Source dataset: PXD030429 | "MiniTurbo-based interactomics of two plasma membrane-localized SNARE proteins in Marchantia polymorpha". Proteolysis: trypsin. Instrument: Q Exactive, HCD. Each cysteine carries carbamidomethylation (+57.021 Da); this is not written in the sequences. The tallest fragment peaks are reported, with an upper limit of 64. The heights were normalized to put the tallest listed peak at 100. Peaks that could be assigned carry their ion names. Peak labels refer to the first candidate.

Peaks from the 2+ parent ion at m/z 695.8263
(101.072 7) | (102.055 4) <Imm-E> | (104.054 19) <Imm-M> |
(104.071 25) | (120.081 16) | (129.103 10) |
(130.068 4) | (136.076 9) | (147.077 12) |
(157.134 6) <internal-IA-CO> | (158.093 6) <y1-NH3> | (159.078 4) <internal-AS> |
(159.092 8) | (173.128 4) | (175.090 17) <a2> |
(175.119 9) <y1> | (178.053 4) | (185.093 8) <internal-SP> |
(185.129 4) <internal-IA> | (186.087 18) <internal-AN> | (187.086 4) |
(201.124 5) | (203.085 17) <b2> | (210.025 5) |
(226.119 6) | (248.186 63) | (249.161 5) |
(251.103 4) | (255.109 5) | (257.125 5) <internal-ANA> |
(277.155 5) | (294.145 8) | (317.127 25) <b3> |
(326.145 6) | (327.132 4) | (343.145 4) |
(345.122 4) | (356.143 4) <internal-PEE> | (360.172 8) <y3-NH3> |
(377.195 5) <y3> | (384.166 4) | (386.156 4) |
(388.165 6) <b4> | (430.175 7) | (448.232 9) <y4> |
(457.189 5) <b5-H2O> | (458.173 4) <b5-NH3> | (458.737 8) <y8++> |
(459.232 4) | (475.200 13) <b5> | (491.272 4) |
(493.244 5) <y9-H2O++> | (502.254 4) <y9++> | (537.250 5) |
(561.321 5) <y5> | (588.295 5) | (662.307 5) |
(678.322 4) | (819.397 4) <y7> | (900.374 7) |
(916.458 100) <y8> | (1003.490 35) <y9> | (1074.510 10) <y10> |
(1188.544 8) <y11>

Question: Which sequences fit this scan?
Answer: MANASPEEIAAMR
Reliability: 0.99

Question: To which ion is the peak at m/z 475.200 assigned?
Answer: Assignment for m/z 475.200: b5, i.e. the first 5 residues (MANAS), charge 1+.

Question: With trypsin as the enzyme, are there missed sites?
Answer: None were missed.

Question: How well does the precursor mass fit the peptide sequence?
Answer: Error 0.0 ppm vs. calculated m/z 695.8263.